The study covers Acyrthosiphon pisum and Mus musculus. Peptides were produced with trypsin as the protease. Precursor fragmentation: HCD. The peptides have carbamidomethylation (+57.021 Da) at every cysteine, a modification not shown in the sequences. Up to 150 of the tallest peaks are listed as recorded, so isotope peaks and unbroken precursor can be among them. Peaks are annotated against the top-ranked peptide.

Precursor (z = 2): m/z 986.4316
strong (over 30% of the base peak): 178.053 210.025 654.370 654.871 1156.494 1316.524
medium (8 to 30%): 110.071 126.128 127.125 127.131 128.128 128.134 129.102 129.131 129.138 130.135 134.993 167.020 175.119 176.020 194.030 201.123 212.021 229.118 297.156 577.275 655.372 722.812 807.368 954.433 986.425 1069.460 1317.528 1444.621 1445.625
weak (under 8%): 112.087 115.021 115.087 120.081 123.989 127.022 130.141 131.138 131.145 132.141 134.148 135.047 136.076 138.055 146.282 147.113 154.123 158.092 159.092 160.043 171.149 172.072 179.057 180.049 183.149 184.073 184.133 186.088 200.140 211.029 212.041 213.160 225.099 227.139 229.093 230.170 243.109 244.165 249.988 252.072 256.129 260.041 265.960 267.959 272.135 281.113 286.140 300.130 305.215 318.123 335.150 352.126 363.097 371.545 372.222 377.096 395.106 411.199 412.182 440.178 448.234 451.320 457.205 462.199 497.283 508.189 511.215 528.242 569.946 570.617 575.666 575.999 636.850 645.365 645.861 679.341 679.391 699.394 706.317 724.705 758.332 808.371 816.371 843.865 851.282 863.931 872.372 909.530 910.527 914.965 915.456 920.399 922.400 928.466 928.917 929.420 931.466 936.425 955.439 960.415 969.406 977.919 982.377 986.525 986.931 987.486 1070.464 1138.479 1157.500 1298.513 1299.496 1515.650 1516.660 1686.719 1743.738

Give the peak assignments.
y1 +R 175.119, y2 +C 335.150, y3 +I 448.234, y4 +E 577.275, y5 +E 706.317, y6 +T 807.368, y7 +F 954.433, y8 +D 1069.460, y9 +S 1156.494, y10 +C 1316.524, y11 +K 1444.621, y11²⁺ 722.812, y12 +A 1515.650, y12²⁺ 758.332, y14 +GN 1686.719, y14²⁺ 843.865, y15 +G 1743.738, y15²⁺ 872.372, y16²⁺ +L 928.917, b2 +DL 229.118, b3 +G 286.140, b5 +GN 457.205, b6 +A 528.242, b8 +KC 816.371, y1-NH3 158.092, y2-NH3 318.123, y7-H2O 936.425, y9-H2O 1138.479, y10-H2O 1298.513, y10-NH3 1299.496, y16-NH3²⁺ 920.399, b5-NH3 440.178, b6-NH3 511.215, a2 201.123, p-NH3²⁺ 977.919, p²⁺ 986.425, int(GGN) 229.093, int(GNA) 243.109, int(GGNA) 300.130, int(CSD) 363.097, imm(R-NH3) 112.087, imm(F) 120.081, y6 isotope 808.371, y16²⁺ isotope 929.420, y7 isotope 955.439, p²⁺ isotope 986.931, y8 isotope 1070.464, y9 isotope 1157.500, y10 isotope 1317.528, y11 isotope 1445.625, y12 isotope 1516.660

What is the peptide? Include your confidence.
* DLGGNAKCSDFTEEICR - near certain, 99%

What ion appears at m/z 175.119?
m/z 175.119 is labelled y1, which refers to the last residue (R), charge 1+.

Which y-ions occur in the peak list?
y1, y2, y3, y4, y5, y6, y7, y8, y9, y10, y11, y12, y14, y15 and y16.